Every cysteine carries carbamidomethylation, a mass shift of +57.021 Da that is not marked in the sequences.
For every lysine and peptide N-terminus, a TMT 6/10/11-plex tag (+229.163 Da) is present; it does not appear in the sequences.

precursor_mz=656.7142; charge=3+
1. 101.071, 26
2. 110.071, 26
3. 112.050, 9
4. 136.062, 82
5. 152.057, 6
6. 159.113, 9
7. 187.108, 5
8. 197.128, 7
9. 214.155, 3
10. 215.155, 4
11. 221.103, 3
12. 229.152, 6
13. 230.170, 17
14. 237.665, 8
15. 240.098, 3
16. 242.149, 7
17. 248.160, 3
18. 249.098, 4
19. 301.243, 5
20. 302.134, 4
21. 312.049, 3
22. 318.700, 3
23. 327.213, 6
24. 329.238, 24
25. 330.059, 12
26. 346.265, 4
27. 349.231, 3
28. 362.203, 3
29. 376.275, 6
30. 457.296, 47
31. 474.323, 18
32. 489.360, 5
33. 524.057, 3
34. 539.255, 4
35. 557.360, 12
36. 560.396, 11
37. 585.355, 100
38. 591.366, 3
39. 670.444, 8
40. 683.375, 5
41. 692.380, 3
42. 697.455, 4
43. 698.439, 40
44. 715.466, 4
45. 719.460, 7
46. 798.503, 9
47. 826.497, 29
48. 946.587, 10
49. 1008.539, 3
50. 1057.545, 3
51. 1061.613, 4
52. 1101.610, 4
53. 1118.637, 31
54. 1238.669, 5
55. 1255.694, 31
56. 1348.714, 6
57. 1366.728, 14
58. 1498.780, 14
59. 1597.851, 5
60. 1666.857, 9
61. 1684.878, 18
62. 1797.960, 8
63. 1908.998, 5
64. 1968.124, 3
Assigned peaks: 376.275 = y1 +K; 489.360 = y2 +L; 560.396 = y3 +A; 697.455 = y4 +H; 349.231 = y4++; 798.503 = y5 +T; 1057.545 = b8; 1968.124 = precursor; 101.071 = imm. Q; 110.071 = imm. H; 230.170 = intact tag
Ranking:
1. AQINQGESITHALK | 0.85
2. something unlisted | 0.15
Error: +0.1 ppm
Explained intensity: 15%
Source protein: Adenylyl cyclase-associated protein 1 (CAP1, Q01518)
Position in protein: 259-272
Residues whose order the peaks leave open: A1-S8

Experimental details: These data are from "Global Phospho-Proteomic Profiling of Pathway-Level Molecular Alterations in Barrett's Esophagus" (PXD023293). Derived from Homo sapiens. Experimental condition: material: esophageal biopsy; multiplexed: Barrett's esophagus, paired adjacent normal and non-Barrett's control biopsies. Protein digestion was performed with trypsin. Instrument | Q Exactive HF-X. Processing: isotope clusters collapsed and converted to charge 1; other peaks left as measured.